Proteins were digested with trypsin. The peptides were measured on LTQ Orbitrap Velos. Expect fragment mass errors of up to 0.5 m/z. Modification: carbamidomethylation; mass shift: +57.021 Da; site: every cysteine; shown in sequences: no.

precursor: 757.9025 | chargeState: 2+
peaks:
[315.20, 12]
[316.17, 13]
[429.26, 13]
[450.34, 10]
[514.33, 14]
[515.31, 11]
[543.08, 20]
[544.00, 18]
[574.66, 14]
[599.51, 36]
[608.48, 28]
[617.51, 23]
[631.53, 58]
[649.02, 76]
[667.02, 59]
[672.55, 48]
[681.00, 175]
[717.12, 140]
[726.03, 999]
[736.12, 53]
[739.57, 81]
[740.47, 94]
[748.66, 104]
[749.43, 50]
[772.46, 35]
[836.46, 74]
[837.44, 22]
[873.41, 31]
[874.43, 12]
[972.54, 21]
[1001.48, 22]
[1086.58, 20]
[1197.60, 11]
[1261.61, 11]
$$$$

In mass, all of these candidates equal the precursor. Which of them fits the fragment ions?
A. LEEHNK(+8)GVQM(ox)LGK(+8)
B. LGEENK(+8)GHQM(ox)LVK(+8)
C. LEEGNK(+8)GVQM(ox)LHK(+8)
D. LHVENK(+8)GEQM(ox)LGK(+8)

It's B: LGEENK(+8)GHQM(ox)LVK(+8).

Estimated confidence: very strong
Assigned peaks:
ion	m/z
y4	514.33
b5	543.08
y10++	608.48
b12++	681.00
parent-H2O++	748.66
y7	836.46
y7 M+1	837.44
b8	873.41
b8 M+1	874.43
y8	972.54
b9	1001.48
y9	1086.58
y10-H2O	1197.60
b11	1261.61